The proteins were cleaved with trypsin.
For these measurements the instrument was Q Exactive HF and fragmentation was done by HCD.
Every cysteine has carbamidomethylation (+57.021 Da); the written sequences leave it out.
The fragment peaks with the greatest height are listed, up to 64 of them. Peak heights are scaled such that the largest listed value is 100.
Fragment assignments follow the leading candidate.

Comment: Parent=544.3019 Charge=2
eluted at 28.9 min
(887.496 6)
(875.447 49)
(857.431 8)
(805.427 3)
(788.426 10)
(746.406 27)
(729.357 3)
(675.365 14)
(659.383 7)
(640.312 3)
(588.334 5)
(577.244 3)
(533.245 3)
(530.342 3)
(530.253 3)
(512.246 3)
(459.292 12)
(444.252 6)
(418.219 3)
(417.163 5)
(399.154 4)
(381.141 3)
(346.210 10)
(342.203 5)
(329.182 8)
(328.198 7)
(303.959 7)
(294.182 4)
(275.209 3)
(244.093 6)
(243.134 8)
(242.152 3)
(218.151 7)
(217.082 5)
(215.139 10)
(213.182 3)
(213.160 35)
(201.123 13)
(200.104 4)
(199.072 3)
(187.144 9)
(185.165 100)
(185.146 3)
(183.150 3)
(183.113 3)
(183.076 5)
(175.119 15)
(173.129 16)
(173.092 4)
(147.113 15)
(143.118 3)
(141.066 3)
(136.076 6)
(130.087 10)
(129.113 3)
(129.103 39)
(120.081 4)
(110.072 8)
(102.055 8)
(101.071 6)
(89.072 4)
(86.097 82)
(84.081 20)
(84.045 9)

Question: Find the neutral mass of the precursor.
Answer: 1086.589 Da, calculated as (m/z − 1.00728) × 2.

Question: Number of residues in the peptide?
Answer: Length: 10 residues.

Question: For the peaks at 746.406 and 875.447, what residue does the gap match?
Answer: Peak-to-peak difference 129.041; matches glutamate (E), residue mass 129.043.

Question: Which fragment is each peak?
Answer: [(147.113, "y1 +K"), (218.151, "y2 +A"), (346.210, "y3 +Q"), (459.292, "y4 +I"), (588.334, "y5 +E"), (675.365, "y6 +S"), (746.406, "y7 +A"), (875.447, "y8 +E"), (213.160, "b2 +VI"), (342.203, "b3 +E"), (129.103, "y1-H2O"), (130.087, "y1-NH3"), (201.123, "y2-NH3"), (328.198, "y3-H2O"), (329.182, "y3-NH3"), (857.431, "y8-H2O"), (185.165, "a2"), (199.072, "int SE-H2O"), (200.104, "int QA"), (215.139, "int IE-CO"), (217.082, "int SE"), (242.152, "int IQ"), (243.134, "int IE"), (417.163, "int EASE"), (84.045, "imm E-H2O"), (84.081, "imm K-NH3"), (86.097, "imm L/I"), (101.071, "imm Q"), (102.055, "imm E")]

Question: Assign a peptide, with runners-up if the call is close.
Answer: VIEASEIQAK [very high, 99%]

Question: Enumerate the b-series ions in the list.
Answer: b2 and b3.

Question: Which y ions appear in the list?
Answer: y1, y2, y3, y4, y5, y6, y7 and y8.